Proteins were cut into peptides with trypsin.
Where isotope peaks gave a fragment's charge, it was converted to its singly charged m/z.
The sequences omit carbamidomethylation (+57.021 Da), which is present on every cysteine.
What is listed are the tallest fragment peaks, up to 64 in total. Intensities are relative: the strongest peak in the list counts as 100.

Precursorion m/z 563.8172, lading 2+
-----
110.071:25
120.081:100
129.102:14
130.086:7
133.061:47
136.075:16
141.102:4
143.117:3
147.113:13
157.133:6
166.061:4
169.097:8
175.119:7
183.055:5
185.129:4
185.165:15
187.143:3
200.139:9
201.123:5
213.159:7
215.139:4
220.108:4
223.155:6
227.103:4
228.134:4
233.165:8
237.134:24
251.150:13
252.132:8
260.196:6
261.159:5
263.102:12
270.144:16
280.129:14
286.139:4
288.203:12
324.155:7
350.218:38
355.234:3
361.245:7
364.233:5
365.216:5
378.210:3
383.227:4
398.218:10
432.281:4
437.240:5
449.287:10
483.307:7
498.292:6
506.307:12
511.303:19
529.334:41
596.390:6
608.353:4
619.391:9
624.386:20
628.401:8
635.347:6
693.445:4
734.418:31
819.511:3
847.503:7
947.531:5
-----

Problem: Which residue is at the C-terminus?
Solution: Asparagine, i.e. N.

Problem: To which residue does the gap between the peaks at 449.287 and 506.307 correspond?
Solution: A residue mass of 57.021, that of glycine (G), matches the observed gap of 57.020.

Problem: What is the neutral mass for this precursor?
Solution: Taking the proton mass 1.00728 off the m/z and then multiplying by 2 gives 1125.620 Da.

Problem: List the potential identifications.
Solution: VHLVGIDIFN
ID confidence: very strong
Next best: none

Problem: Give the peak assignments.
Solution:
- imm H, 110.07
- imm F, 120.08
- y1, 133.06
- internal LV-CO, 185.17
- internal LV, 213.16
- internal HL-CO, 223.16
- internal IF-CO, 233.17
- b2, 237.13
- internal HL, 251.15
- internal IF, 261.16
- y2-NH3, 263.10
- y2, 280.13
- internal GID, 286.14
- b3, 350.22
- b4, 449.29
- b5, 506.31
- b6, 619.39
- b7, 734.42
- a8, 819.51
- b8, 847.50

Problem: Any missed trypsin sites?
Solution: No site was missed.

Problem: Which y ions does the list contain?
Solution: y1 and y2.